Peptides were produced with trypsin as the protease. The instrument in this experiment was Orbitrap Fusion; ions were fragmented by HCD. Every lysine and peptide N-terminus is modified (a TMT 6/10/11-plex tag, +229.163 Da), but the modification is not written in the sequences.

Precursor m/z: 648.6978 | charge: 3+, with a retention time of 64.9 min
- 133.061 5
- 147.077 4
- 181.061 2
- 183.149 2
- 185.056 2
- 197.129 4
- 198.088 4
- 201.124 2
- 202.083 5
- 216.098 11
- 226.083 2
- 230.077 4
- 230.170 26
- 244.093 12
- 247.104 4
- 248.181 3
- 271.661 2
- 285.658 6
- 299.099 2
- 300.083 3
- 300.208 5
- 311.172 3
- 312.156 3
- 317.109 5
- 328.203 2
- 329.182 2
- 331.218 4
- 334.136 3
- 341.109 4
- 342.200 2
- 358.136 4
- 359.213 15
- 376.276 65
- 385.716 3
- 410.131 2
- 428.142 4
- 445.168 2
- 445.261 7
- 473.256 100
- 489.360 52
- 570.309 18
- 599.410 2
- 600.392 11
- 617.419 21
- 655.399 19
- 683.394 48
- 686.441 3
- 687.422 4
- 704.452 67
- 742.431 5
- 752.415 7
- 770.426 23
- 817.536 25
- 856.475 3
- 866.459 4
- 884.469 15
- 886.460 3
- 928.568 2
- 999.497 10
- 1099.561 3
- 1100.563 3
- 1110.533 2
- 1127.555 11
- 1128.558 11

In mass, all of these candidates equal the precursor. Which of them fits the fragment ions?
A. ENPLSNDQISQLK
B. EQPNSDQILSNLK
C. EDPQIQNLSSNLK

A

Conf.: 99%
Fragment annotation:
m/z 376.276: y1 +K
m/z 489.360: y2 +L
m/z 617.419: y3 +Q
m/z 704.452: y4 +S
m/z 817.536: y5 +I
m/z 359.213: b1 +E
m/z 473.256: b2 +N
m/z 570.309: b3 +P
m/z 683.394: b4 +L
m/z 770.426: b5 +S
m/z 884.469: b6 +N
m/z 999.497: b7 +D
m/z 1127.555: b8 +Q
m/z 599.410: y3-H2O
m/z 600.392: y3-NH3
m/z 686.441: y4-H2O
m/z 687.422: y4-NH3
m/z 928.568: y6-NH3
m/z 752.415: b5-H2O
m/z 866.459: b6-H2O
m/z 1110.533: b8-NH3
m/z 331.218: a1
m/z 445.261: a2
m/z 655.399: a4
m/z 742.431: a5
m/z 856.475: a6
m/z 1099.561: a8
m/z 198.088: internal SQ-H2O
m/z 201.124: internal LS
m/z 202.083: internal SN
m/z 216.098: internal SQ
m/z 230.077: internal ND
m/z 244.093: internal DQ
m/z 299.099: internal SND-H2O
m/z 311.172: internal QIS-H2O
m/z 317.109: internal SND
m/z 329.182: internal QIS
m/z 358.136: internal NDQ
m/z 445.168: internal SNDQ
m/z 230.170: intact tag
m/z 1100.563: a8 iso1
m/z 1128.558: b8 iso1